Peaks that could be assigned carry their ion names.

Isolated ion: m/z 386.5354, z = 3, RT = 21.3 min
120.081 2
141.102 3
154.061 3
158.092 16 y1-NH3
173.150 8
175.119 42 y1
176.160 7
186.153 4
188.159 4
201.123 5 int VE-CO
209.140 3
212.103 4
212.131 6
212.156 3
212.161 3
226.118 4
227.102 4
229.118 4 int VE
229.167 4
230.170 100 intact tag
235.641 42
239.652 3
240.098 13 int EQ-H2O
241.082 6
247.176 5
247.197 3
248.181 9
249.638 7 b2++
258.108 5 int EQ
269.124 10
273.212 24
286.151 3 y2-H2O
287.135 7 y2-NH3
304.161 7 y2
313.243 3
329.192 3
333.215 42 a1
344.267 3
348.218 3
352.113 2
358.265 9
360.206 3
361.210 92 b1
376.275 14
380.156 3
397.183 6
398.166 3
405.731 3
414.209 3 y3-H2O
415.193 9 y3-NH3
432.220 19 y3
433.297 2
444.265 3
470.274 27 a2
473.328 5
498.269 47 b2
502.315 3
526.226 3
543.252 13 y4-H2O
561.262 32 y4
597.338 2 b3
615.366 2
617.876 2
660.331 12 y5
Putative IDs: {"[TMT6plex]-MHVEQER": 0.99}
Modified residues: a TMT 6/10/11-plex tag on the N-terminus | Elemental formula: C45[13C]4H81N14[15N]O15S | Precursor mass error: -1.6 ppm | Share of listed intensity explained: 68% | Cleavages seen: 6 of 6 | From protein: Scaffold attachment factor B1 (Safb, D3YXK2) | Protein positions: 695-701 | Protein's organism: Mus musculus | Residues whose order the peaks leave open: none

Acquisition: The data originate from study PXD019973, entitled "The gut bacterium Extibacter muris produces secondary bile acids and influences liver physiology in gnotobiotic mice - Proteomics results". The analysed material came from Mus musculus. Experimental condition: material: liver. The proteins underwent trypsin digestion. What were the spectra measured on? Q Exactive HF.